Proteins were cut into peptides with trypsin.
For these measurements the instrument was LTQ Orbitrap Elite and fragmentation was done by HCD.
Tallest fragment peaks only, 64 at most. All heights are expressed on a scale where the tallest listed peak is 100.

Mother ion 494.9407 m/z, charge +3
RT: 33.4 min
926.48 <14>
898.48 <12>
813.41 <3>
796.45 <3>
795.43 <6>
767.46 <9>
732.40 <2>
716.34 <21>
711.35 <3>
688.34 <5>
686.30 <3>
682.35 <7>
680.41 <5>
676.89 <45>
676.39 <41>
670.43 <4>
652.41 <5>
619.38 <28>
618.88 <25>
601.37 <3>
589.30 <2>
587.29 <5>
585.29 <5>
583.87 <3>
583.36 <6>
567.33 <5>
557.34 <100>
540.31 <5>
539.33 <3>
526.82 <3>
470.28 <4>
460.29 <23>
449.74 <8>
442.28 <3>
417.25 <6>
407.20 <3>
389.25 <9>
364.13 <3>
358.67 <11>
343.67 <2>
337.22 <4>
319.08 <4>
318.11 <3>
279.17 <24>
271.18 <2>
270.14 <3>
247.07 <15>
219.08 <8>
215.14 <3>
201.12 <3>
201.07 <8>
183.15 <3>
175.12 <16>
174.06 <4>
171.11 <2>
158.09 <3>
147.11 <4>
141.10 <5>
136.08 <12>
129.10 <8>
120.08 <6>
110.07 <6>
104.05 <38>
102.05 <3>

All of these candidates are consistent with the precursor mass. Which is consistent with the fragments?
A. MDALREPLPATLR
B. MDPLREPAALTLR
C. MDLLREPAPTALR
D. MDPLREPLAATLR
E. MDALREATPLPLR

The answer is A, MDALREPLPATLR.

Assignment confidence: 0.99
Interpreted peaks: [(102.05, "immonium E"), (104.05, "immonium M"), (158.09, "y1-NH3+"), (175.12, "y1+"), (215.14, "int. TL"), (219.08, "a2+"), (247.07, "b2+"), (270.14, "int. PAT"), (271.18, "y2-NH3+"), (279.17, "y5++"), (318.11, "b3+"), (358.67, "b6++"), (389.25, "y3+"), (407.20, "b7++"), (442.28, "y4-H2O+"), (460.29, "y4+"), (470.28, "int. ALRE"), (526.82, "y9++"), (539.33, "y5-H2O+"), (540.31, "y5-NH3+"), (557.34, "y5+"), (583.36, "y10++"), (587.29, "b5+"), (589.30, "b11-H2O++"), (618.88, "y11++"), (619.38, "y11++ 13C"), (652.41, "y6-H2O+"), (670.43, "y6+"), (676.39, "y12++"), (676.89, "y12++ 13C"), (688.34, "a6+"), (716.34, "b6+"), (898.48, "a8+"), (926.48, "b8+")]